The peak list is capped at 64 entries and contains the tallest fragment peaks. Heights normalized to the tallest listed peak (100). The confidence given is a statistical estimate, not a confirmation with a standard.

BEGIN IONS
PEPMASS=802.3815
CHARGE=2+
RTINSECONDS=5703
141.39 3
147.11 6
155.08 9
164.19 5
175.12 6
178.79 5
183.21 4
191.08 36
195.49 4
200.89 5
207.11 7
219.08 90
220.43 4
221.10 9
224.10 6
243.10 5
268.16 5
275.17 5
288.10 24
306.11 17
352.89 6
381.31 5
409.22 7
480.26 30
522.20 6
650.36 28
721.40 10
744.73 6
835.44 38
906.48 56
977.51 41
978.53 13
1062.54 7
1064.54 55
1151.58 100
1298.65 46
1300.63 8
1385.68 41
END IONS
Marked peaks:
- b2-CH4SO+, 155.08
- y1+, 175.12
- a2+, 191.08
- b2+, 219.08
- b3-H2O+, 288.10
- b3+, 306.11
- y3+, 409.22
- y4+, 480.26
- b5-H2O+, 522.20
- y6+, 650.36
- y7+, 721.40
- y8+, 835.44
- y9+, 906.48
- y10+, 977.51
- y11+, 1064.54
- y12+, 1151.58
- y13+, 1298.65
- y14+, 1385.68
Likeliest peptide: M(ox)ASFSSAANAAVAAYR
Match confidence: almost certain
Close rivals: n/a
Molecular formula: C68H106N20O23S
Theoretical neutral mass: 1602.7460 Da
Precursor mass error: +1.5 ppm
Explained intensity: 85%
Bonds covered: 12 of 15
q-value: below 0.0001
Precursor neutral mass: 1602.748 Da

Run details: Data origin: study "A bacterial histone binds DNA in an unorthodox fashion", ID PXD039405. Sample details: organism: Bdellovibrio bacteriovorus; material: cells; extract: whole cell extract; method: Q Exactive, HCD, 120 min gradient. Digest: trypsin. Peptide fragmentation: HCD.